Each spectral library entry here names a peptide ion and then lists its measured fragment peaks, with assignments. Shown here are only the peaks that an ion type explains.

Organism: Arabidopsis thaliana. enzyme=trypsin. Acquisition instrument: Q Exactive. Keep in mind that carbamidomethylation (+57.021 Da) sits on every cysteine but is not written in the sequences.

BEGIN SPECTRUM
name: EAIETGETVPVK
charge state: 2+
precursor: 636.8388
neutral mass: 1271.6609
peak_mz	Int. [%]	assignment
102.056	29	a1
129.103	37	y1-H2O
130.086	12	y1-NH3
147.113	39	y1
157.134	14	internal AI-CO
159.077	10	internal TG
169.133	12	internal VP-CO
173.092	27	a2
183.076	14	b2-H2O
185.129	9	internal AI
187.072	5	internal GE
197.128	12	internal VP
201.087	46	b2
215.140	13	internal IE-CO
243.134	11	internal IE
246.180	5	y2
296.160	5	b3-H2O
343.235	100	y3
729.411	13	y7
830.459	16	y8
959.506	16	y9
END SPECTRUM
How sure: high

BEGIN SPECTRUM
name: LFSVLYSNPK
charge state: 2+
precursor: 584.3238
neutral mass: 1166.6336
peak_mz	Int. [%]	assignment
84.082	23	Imm-K-NH3
86.097	100	Imm-L/I
87.056	4	Imm-N
120.081	84	Imm-F
129.103	25	y1-H2O
130.086	7	y1-NH3
136.076	20	Imm-Y
147.113	12	y1
159.113	8	internal SV-CO
187.108	6	internal SV
226.155	3	y2-H2O
233.165	32	a2
244.166	22	y2
249.160	2	internal LY-CO
261.160	10	b2
277.154	1	internal LY
300.193	5	internal SVL
330.182	9	b3-H2O
341.182	4	y3-NH3
358.209	5	y3
445.243	8	y4
608.305	10	y5
721.390	12	y6
907.489	11	y8
END SPECTRUM
How sure: high